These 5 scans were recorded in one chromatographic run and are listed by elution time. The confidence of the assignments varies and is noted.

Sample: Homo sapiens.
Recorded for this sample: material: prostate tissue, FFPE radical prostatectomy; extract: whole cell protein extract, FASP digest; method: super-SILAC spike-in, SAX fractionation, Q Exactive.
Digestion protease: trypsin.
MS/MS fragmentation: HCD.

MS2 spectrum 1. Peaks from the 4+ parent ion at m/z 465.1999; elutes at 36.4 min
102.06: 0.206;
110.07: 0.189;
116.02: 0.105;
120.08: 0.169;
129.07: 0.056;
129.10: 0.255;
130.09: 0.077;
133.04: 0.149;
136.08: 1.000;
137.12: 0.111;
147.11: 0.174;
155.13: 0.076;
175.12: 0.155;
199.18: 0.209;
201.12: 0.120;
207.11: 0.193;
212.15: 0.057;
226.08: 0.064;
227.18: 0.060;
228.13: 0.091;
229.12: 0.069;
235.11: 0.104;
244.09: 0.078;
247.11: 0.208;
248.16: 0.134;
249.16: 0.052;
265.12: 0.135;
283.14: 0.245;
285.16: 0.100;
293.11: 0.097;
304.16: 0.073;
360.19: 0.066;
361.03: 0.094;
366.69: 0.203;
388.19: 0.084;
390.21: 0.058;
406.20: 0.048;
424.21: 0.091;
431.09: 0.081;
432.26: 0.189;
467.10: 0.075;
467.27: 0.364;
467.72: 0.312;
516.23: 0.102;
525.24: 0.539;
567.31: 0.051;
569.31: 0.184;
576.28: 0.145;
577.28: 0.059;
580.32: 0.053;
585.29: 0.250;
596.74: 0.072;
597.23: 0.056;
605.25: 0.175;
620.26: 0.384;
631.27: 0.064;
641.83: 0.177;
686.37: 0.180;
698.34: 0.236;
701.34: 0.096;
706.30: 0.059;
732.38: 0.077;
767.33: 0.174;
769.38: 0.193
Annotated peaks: 136.08 imm Y, 525.24 y8²⁺, 467.72 y7²⁺, 102.06 a1, 366.69 y5²⁺, 110.07 imm H, 432.26 y3, 569.31 y4, 605.25 y9²⁺, 175.12 y1, 133.04 imm C(cam), 265.12 a2, 516.23 y8-H2O²⁺, 285.16 y4²⁺, 293.11 b2, 424.21 y6²⁺, 228.13 internal IN, 388.19 b3-H2O, 244.09 internal NE, 732.38 y5, 304.16 y2, 596.74 y9-NH3²⁺, 631.27 b5-H2O, 226.08 internal NE-H2O, 406.20 b3
Interpretation: EYINEC(+57.02)DSDYHKER (99%)
Theoretical neutral mass: 1856.7635 Da | Intensity explained: 46% | Cleavages seen: 11 of 13 | Taxon: Homo sapiens | Residues whose order the peaks leave open: E1-Y2, N4-E5

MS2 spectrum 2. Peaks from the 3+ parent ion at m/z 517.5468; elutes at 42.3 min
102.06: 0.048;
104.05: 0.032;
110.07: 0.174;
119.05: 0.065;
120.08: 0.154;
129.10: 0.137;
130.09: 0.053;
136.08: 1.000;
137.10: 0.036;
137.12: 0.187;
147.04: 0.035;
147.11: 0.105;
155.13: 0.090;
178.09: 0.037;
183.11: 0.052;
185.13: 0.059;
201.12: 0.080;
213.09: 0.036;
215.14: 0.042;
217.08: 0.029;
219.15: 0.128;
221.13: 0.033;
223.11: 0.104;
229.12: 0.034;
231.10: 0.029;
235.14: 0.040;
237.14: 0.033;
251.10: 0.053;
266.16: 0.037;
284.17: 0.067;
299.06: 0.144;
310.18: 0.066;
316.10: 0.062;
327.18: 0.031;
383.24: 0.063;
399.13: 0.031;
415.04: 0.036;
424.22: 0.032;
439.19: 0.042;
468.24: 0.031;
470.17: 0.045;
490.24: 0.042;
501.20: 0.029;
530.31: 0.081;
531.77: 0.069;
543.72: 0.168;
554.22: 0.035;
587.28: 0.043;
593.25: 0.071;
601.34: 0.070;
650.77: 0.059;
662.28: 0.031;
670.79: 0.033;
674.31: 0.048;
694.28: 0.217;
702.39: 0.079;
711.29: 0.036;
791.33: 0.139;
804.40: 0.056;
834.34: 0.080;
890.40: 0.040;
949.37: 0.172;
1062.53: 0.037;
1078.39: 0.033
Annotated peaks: 136.08 imm Y, 694.28 y11²⁺, 110.07 imm H, 949.37 y7, 543.72 y8²⁺, 129.10 y1-H2O, 147.11 y1, 223.11 a2, 834.34 y6, 593.25 y9²⁺, 310.18 y2, 650.77 y10²⁺, 130.09 y1-NH3, 251.10 b2, 674.31 y5, 587.28 y4, 439.19 internal SDVH, 237.14 internal VH, 424.22 y3
Interpretation: YSDVHN(+0.98)C(+57.02)SYNYK (99%)
Theoretical neutral mass: 1549.6144 Da | Intensity explained: 50% | Cleavages seen: 11 of 11 | Taxon: Homo sapiens | Residues whose order the peaks leave open: none

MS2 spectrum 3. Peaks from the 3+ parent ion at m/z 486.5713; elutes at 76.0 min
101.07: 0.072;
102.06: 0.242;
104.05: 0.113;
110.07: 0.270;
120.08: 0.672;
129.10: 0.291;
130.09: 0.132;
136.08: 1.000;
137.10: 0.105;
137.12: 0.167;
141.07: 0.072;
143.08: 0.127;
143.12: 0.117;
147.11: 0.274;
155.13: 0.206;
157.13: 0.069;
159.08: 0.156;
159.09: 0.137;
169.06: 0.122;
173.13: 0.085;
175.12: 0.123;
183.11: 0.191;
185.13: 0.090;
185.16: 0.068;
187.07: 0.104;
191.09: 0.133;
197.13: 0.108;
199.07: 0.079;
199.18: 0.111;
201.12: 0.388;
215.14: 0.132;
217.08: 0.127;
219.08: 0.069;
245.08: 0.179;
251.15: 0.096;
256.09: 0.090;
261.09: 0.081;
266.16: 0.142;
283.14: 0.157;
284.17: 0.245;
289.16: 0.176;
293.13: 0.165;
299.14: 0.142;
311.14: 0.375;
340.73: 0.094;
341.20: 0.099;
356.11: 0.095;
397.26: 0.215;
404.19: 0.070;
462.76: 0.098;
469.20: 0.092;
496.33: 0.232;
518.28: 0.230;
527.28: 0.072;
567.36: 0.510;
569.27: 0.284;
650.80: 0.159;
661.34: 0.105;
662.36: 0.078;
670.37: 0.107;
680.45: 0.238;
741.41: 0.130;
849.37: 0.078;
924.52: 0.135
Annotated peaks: 567.36 y5, 129.10 y1-H2O, 147.11 y1, 110.07 imm H, 284.17 y2, 102.06 a1, 680.45 y6, 496.33 y4, 518.28 y9-H2O²⁺, 397.26 y3, 159.08 a2, 266.16 y2-H2O, 924.52 y8, 130.09 y1-NH3, 169.06 b2-H2O, 104.05 imm M, 187.07 b2, 462.76 y8²⁺, 340.73 y6²⁺, 256.09 b3-H2O, 527.28 y9²⁺
Interpretation: EGSMEN(+0.98)EIAVLHK (99%)
Theoretical neutral mass: 1456.6868 Da | Intensity explained: 36% | Cleavages seen: 9 of 12 | Taxon: Homo sapiens | Residues whose order the peaks leave open: E1-G2, S3-M4, N6-E7

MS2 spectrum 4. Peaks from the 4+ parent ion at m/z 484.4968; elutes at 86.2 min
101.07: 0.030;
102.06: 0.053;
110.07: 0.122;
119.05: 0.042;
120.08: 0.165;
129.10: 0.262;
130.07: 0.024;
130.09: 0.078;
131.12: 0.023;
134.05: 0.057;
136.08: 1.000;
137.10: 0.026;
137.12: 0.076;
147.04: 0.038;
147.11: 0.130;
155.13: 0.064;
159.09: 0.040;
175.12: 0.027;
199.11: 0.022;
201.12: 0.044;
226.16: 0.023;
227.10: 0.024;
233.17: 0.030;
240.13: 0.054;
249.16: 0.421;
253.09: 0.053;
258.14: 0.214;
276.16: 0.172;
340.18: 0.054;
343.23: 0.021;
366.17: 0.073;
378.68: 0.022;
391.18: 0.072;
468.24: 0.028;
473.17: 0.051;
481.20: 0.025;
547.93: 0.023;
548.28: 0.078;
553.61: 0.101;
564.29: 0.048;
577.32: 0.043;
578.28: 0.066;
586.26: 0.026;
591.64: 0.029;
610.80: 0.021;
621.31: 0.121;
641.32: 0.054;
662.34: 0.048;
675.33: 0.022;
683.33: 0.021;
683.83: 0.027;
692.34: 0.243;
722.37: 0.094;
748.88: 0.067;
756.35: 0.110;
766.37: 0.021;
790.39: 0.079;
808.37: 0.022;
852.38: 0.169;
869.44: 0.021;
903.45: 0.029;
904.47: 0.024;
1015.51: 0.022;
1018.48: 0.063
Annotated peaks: 136.08 imm Y, 249.16 a2, 129.10 y1-H2O, 258.14 y2-H2O, 276.16 y2, 147.11 y1, 110.07 imm H, 756.35 y6, 553.61 y13³⁺, 130.09 y1-NH3, 548.28 internal YLRN(+0.98), 366.17 internal IDH, 391.18 y3, 641.32 y5, 102.06 imm E, 253.09 internal DH, 101.07 imm Q, 683.83 y11-NH3²⁺ M+1, 481.20 internal DHID, 378.68 y6²⁺, 869.44 y7, 683.33 y11-NH3²⁺
Interpretation: YLYLRN(+0.98)NQIDHIDEK (40%) or YLYLRNN(+0.98)QIDHIDEK (35%) or YLYLRNNQ(+0.98)IDHIDEK (20%)
Taxon: Homo sapiens

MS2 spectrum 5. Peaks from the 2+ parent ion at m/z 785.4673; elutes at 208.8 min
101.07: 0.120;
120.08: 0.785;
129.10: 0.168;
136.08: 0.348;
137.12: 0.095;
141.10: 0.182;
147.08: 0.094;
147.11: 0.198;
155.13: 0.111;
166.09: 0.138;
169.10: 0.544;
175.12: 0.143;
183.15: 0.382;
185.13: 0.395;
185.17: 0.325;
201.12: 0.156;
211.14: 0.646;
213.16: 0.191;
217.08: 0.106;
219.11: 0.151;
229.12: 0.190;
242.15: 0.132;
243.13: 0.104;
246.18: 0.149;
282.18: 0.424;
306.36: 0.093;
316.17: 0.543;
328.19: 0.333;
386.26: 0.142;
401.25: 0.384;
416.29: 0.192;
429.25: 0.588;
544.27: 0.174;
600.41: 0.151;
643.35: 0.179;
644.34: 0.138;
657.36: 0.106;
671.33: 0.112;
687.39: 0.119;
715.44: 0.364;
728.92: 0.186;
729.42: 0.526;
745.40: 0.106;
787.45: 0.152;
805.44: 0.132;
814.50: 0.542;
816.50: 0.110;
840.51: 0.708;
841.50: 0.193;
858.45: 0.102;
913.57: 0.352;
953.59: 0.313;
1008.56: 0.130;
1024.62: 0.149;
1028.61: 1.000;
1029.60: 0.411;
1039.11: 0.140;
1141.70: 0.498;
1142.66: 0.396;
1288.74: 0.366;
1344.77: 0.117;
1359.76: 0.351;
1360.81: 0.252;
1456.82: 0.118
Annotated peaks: 1028.61 y10, 120.08 imm F, 211.14 b2, 429.25 b4, 169.10 internal PA, 316.17 internal PAF, 814.50 y8, 1141.70 y11, 282.18 b3, 185.13 internal IA, 401.25 a4, 183.15 a2, 1288.74 y12, 715.44 y7, 913.57 y9, 1359.76 y13, 328.19 internal LN(+0.98)V, 185.17 internal LV-CO, 147.11 y1, 416.29 y4, 213.16 internal LV, 229.12 internal LN(+0.98), 728.92 y14²⁺, 141.10 internal PA-CO, 643.35 internal PAFLN(+0.98)V, 544.27 internal PAFLN(+0.98), 129.10 y1-H2O, 201.12 internal LN(+0.98)-CO, 219.11 internal AF, 600.41 y6, 246.18 y2, 242.15 internal IAG, 1456.82 y14, 657.36 b6
Interpretation: IPAFLN(+0.98)VVDIAGLVK (99%)
Theoretical neutral mass: 1568.9178 Da | Intensity explained: 66% | Cleavages seen: 12 of 14 | Taxon: Homo sapiens | Residues whose order the peaks leave open: I10-A11, G12-L13